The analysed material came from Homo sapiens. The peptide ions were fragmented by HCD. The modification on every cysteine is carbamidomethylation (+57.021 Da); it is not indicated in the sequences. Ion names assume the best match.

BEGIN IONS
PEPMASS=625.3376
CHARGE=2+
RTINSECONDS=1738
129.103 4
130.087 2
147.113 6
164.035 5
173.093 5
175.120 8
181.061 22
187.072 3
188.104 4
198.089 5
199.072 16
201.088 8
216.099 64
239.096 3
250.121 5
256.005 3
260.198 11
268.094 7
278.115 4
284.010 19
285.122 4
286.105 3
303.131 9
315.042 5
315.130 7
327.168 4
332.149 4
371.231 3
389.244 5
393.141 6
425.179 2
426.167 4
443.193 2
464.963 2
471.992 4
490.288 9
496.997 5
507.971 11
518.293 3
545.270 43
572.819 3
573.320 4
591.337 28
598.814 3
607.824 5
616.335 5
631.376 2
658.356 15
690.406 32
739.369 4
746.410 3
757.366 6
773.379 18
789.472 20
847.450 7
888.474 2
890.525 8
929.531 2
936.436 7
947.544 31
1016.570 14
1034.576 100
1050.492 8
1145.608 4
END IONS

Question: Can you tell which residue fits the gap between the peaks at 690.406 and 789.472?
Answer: It works out to 99.066, which fits valine (V) (residue mass 99.068).

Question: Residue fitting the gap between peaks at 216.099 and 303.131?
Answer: The gap comes to 87.032. The residue that fits is serine (S), residue mass 87.032.

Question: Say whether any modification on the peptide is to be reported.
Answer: No.

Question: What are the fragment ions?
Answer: 147.113 y(1)+ +K | 260.198 y(2)+ +I | 389.244 y(3)+ +E | 490.288 y(4)+ +T | 591.337 y(5)+ +T | 690.406 y(6)+ +V | 789.472 y(7)+ +V | 890.525 y(8)+ +T | 947.544 y(9)+ +G | 1034.576 y(10)+ +S | 216.099 b(2)+ +SQ | 303.131 b(3)+ +S | 129.103 y(1)-H2O+ | 130.087 y(1)-NH3+ | 371.231 y(3)-H2O+ | 929.531 y(9)-H2O+ | 1016.570 y(10)-H2O+ | 1145.608 y(11)-NH3+ | 572.819 y(11)-H2O++ | 198.089 b(2)-H2O+ | 199.072 b(2)-NH3+ | 285.122 b(3)-H2O+ | 286.105 b(3)-NH3+ | 443.193 b(5)-H2O+ | 188.104 a(2)+ | 616.335 parent-H2O++ | 332.149 int(TTE) | 573.320 y(11)-H2O++ 13C

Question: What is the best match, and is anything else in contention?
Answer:
1) SQSGTVVTTEIK (0.99)

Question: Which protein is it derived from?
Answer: Transcription factor 12 (TCF12, Q99081), residues 508 to 519.